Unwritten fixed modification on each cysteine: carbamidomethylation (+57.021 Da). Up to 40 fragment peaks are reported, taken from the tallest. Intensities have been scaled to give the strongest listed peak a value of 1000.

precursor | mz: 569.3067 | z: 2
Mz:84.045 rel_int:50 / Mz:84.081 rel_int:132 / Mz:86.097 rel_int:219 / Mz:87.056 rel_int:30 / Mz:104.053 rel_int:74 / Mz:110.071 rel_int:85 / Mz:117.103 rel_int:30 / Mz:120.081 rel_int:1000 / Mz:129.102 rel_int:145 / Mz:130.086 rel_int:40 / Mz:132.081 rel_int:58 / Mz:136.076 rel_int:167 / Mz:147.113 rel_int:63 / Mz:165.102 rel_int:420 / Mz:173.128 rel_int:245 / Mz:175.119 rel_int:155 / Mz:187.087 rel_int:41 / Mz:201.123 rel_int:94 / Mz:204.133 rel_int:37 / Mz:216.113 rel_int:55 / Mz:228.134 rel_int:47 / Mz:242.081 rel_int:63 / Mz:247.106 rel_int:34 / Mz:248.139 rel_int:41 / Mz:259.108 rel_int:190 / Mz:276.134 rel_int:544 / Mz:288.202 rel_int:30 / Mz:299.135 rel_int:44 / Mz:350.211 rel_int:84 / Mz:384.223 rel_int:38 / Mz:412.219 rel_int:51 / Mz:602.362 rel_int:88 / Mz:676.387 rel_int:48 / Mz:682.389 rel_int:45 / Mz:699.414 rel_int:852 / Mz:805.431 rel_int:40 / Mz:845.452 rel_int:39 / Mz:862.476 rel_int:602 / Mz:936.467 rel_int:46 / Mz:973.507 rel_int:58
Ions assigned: y1 = 175.119, y2 = 288.202, y5 = 602.362, y6 = 699.414, y6 2+ = 350.211, y7 = 862.476, b2 = 276.134, y6-NH3 = 682.389, y7-NH3 = 845.452, y8-NH3 = 973.507, b2-NH3 = 259.108, a2 = 248.139, internal-NI = 228.134, internal-PSN = 299.135, internal-PSNI = 412.219, immonium Q-NH3 = 84.045, immonium L/I = 86.097, immonium N = 87.056, immonium F = 120.081, immonium Y = 136.076
Best hit: FQYPSNIIR - high
Modifications: none | Chemical formula: C53H80N14O14 | Error: +0.9 ppm | Intensity explained: 71% | Backbone bonds with an ion: 5 of 8 | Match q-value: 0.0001 | Stretches of unproven order: F1-Q2, S5-I7

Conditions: Proteins were digested with trypsin.